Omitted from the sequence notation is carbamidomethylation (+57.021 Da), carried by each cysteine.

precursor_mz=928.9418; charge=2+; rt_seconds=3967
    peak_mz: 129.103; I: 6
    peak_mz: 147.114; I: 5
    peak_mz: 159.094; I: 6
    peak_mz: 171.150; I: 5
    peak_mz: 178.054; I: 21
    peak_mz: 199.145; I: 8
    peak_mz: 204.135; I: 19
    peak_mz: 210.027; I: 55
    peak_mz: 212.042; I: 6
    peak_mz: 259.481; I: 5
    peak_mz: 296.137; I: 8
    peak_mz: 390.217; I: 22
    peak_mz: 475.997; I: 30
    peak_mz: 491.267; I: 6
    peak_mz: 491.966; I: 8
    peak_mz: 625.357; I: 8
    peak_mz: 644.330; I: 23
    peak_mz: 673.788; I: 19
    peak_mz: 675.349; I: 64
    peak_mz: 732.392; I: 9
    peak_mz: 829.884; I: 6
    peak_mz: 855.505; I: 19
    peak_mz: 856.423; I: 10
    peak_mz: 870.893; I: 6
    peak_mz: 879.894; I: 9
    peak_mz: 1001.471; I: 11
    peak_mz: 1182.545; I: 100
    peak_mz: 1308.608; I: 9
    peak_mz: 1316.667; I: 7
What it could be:
1. VVAAEDRDPNDPSTWGK	highly likely, 90%
Mass error: -0.5 ppm
Share of listed intensity explained: 54%
Bond coverage: 7 of 16
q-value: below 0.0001
Measured neutral mass: 1855.869 Da
Residues the ladder does not order: A3-D8, P9-D11, P12-S13
Peak labels: 129.103 y1-H2O, 147.114 y1, 159.094 Imm-W, 171.150 a2, 199.145 b2, 204.135 y2, 390.217 y3, 491.267 y4, 675.349 y6, 829.884 y15(2+), 856.423 b8, 870.893 y16-NH3(2+), 1001.471 y9, 1182.545 b11

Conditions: Enzyme: trypsin. Acquisition instrument: Q Exactive.